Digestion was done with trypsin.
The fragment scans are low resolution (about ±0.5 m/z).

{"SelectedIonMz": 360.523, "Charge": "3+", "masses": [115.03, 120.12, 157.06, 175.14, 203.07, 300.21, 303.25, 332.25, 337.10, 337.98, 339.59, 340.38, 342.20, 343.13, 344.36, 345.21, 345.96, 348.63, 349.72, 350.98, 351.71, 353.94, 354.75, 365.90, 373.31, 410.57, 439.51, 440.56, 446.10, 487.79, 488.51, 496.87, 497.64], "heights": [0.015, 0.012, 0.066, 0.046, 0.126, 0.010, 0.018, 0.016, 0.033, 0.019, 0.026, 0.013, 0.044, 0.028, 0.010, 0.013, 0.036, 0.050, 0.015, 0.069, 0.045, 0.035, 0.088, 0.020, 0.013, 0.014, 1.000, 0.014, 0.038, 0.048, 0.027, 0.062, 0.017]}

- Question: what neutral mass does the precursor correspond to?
  1078.547 Da [(m/z − 1.00728) × 3].

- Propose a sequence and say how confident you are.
  SDFGYHIIK (confident, 99%)

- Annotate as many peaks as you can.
  a2: 175.14
b2: 203.07
y6²⁺: 365.90
y7²⁺: 439.51
y8²⁺: 496.87

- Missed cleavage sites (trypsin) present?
  It has none.

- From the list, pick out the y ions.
  y6, y7 and y8.